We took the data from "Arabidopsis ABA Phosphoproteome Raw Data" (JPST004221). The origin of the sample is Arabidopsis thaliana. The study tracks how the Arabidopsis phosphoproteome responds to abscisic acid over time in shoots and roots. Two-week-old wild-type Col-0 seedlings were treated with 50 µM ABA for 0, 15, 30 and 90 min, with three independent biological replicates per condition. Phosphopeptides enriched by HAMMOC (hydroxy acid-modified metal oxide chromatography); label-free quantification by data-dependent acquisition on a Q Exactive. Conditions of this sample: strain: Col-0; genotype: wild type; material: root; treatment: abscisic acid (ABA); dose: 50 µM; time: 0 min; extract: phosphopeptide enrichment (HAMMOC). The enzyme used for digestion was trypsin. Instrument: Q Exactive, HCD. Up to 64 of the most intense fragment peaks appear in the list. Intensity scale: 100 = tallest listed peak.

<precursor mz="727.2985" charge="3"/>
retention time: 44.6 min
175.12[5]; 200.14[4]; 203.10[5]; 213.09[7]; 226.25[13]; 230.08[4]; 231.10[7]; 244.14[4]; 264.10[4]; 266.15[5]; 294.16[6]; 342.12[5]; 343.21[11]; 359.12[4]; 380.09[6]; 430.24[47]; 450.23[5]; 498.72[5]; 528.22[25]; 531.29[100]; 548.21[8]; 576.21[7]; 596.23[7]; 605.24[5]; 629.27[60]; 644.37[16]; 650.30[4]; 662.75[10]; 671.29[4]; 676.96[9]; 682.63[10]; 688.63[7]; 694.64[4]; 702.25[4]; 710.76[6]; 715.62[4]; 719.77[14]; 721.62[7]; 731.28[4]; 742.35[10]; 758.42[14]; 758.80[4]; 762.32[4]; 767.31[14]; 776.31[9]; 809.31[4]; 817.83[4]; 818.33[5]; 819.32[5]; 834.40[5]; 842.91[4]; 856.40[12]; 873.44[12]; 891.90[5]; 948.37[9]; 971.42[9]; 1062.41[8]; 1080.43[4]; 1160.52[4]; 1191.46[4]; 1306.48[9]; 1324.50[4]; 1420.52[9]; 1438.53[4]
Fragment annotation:
ion	m/z
y1+	175.12
a2+	203.10
b2-H2O+	213.09
internal DN	230.08
b2+	231.10
y2-H3PO4+	244.14
y5-H3PO4++	266.15
y2+	342.12
y3-H3PO4+	343.21
internal DEN	359.12
b3-H2O+	380.09
y4-H3PO4+	430.24
y4+	528.22
y5-H3PO4+	531.29
b5-H2O+	576.21
b10-H2O++	596.23
b10++	605.24
y5+	629.27
y6-H3PO4+	644.37
b11++	662.75
prec-H3PO4+++	694.64
b12-H2O++	710.76
b12++	719.77
prec-NH3+++	721.62
y6+	742.35
y7-H3PO4+	758.42
b13-H2O++	767.31
b13++	776.31
b14-H2O++	817.83
b14-NH3++	818.33
b7-H2O+	819.32
y15-H3PO4++	842.91
y7+	856.40
y8-H3PO4+	873.44
y15++	891.90
b8-H2O+	948.37
y8+	971.42
b9-H2O+	1062.41
b9+	1080.43
b10-H2O+	1191.46
b11-H2O+	1306.48
b11+	1324.50
b12-H2O+	1420.52
b12+	1438.53
Assignment: ETS(+79.97)PVKDENEDNLTSVS(+79.97)R
Posterior probability: 98%
Modifications: phosphorylation on S3 and phosphorylation on S17 | Mass error: +0.8 ppm | Matched intensity: 82% | Cleavages seen: 10 of 17